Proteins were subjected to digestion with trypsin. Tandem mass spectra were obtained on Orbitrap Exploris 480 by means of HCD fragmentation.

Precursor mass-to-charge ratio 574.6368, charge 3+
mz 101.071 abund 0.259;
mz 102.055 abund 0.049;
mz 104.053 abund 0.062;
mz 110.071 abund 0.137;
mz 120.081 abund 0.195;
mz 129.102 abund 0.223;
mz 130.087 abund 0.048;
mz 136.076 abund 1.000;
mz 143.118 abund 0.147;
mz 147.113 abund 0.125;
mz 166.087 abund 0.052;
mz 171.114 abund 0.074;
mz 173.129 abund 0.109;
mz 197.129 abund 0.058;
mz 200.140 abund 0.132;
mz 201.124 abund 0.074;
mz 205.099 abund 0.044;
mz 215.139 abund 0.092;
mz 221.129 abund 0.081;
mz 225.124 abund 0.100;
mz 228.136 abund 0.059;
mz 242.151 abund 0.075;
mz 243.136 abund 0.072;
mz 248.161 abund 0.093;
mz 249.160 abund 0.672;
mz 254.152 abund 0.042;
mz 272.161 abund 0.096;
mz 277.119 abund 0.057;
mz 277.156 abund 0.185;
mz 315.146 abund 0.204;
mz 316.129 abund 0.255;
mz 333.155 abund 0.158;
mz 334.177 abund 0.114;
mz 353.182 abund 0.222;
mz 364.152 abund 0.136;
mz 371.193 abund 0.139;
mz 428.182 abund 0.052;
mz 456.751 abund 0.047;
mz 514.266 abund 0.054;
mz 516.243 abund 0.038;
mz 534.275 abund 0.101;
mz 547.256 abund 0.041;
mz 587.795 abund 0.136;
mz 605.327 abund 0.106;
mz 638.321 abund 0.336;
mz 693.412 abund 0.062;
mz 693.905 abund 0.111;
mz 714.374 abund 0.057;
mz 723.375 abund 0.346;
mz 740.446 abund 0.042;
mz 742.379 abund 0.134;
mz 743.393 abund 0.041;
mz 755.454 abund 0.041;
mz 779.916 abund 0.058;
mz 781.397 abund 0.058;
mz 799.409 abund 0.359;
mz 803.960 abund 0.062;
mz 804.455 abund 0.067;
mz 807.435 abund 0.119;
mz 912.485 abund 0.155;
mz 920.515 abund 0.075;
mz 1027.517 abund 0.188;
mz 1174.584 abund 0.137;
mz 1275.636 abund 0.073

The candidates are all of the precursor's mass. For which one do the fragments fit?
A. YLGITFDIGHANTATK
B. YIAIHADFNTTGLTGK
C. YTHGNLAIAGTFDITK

YLGITFDIGHANTATK, choice A. b and y ions matched to peaks: 17 for A, 4 for B and 4 for C.

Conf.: high
Identified fragments: [(110.071, "immonium H"), (120.081, "immonium F"), (129.102, "y1-H2O"), (130.087, "y1-NH3"), (136.076, "immonium Y"), (143.118, "int. LG-CO"), (147.113, "y1"), (171.114, "int. LG"), (197.129, "int. IT-H2O"), (215.139, "int. IT"), (248.161, "y2"), (249.160, "a2"), (254.152, "int. GIT-H2O"), (272.161, "int. GIT"), (277.156, "b2"), (334.177, "b3"), (364.152, "int. TFD"), (456.751, "y9^2+"), (514.266, "y10^2+"), (587.795, "y11^2+"), (605.327, "y6"), (638.321, "y12^2+"), (714.374, "y14-H2O^2+"), (723.375, "y14^2+"), (742.379, "y7"), (779.916, "y15^2+"), (781.397, "y8-H2O"), (799.409, "y8"), (912.485, "y9"), (1027.517, "y10"), (1174.584, "y11"), (1275.636, "y12")]